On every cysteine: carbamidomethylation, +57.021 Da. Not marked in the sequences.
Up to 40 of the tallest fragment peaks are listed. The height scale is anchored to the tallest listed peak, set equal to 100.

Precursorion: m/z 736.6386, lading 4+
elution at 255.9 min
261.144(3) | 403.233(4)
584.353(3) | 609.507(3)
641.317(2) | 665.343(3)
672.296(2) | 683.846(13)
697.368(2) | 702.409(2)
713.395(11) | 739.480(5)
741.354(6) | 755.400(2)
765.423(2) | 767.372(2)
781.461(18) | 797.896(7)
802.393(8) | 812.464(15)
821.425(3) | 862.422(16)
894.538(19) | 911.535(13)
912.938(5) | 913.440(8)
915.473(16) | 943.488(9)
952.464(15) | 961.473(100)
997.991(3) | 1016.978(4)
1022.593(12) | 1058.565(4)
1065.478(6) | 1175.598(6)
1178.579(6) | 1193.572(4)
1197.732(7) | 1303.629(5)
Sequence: KPGLLSQGLQPTELDLSVMDRFDVER [highly likely]
Calculated mass: 2942.5172 Da | Mass error: +2.8 ppm | Backbone bonds with an ion: 10 of 25 | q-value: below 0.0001 | Residues the ladder does not order: K1-G8, L16-D20, R21-D23, V24-R26
Interpreted peaks: 403.233 [y3], 641.317 [y16(3+)], 683.846 [y11(2+)], 741.354 [y12(2+)], 781.461 [b8], 797.896 [y13(2+)], 821.425 [y6], 862.422 [y14(2+)], 894.538 [b9], 912.938 [y15(2+)], 913.440 [y15(2+)+i], 952.464 [y16-H2O(2+)], 961.473 [y16(2+)], 1016.978 [y17-NH3(2+)], 1022.593 [b10]

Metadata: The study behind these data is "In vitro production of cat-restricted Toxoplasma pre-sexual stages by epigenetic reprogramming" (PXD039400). The study covers Homo sapiens and Toxoplasma gondii RH. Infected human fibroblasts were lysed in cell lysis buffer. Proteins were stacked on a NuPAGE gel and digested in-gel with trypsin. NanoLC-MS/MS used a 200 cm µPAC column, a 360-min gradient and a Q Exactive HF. The peptides come from proteins digested with trypsin. Instrument used: Q Exactive HF.